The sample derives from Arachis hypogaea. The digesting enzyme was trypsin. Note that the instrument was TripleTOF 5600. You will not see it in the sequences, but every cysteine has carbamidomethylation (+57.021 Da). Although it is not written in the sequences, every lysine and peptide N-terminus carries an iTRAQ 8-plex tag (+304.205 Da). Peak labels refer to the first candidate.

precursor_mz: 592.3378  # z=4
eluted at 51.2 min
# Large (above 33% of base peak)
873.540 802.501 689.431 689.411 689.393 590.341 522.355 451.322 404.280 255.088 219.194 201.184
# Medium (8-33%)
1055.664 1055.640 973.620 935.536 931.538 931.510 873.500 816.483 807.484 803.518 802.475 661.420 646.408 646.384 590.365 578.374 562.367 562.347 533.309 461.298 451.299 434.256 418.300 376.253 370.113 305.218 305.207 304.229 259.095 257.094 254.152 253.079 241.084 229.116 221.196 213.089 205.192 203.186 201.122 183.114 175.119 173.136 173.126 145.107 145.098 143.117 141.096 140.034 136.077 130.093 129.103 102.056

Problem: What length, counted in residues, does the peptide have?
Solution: Residues: 17.

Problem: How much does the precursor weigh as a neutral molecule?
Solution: 2365.322 Da, the result of (m/z minus 1.00728) times 4.

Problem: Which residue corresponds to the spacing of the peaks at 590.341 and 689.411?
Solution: Here the gap is 99.070, a match for valine (V) with its residue mass of 99.068.

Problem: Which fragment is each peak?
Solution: 451.322 = y1, 522.355 = y2, 807.484 = y5, 404.280 = b1, 461.298 = b2, 590.341 = b3, 689.411 = b4, 802.501 = b5, 873.540 = b6, 1055.640 = b8-18, 562.347 = a3, 661.420 = a4, 102.056 = imm. E

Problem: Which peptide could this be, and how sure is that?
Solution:
1) VGEVIAVTVEEEGDIAK, probability 99%

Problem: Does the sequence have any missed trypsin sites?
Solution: None present.

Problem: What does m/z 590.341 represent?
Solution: Assignment for m/z 590.341: b3, i.e. the first 3 residues (VGE), charge 1+.

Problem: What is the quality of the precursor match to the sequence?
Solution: A theoretical m/z of 592.3373 puts the error at +0.8 ppm.

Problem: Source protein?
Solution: Acetyltransferase component of pyruvate dehydrogenase complex (Ahy_A09g045496, A0A445BMH1), residues 182 to 198.